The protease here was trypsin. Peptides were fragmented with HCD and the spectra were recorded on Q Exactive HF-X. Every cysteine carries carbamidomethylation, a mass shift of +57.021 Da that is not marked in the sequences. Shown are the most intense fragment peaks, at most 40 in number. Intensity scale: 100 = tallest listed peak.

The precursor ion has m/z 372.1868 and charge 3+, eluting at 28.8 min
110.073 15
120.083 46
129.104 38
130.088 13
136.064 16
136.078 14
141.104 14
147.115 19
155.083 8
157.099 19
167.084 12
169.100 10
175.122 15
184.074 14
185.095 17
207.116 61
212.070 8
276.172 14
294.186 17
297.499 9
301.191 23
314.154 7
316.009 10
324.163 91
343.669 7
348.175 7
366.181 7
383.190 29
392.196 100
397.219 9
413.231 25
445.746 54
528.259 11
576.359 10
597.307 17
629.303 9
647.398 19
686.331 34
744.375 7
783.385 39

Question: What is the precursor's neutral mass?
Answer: 1113.539 Da. Working: subtract the proton mass 1.00728 from the m/z, then multiply by 3.

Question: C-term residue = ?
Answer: R, arginine.

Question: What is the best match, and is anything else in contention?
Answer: PSFPGTDHTR
Probability: 99%

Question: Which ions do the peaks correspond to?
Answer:
- 110.07: H immonium
- 120.08: F immonium
- 155.08: internal PG
- 157.10: a2
- 167.08: b2-H2O
- 175.12: y1
- 185.10: b2
- 276.17: y2
- 314.15: b3-H2O
- 343.67: y6²⁺
- 366.18: precursor-H2O³⁺
- 383.19: y7-H2O²⁺
- 392.20: y7²⁺
- 413.23: y3
- 528.26: y4
- 629.30: y5
- 686.33: y6
- 783.39: y7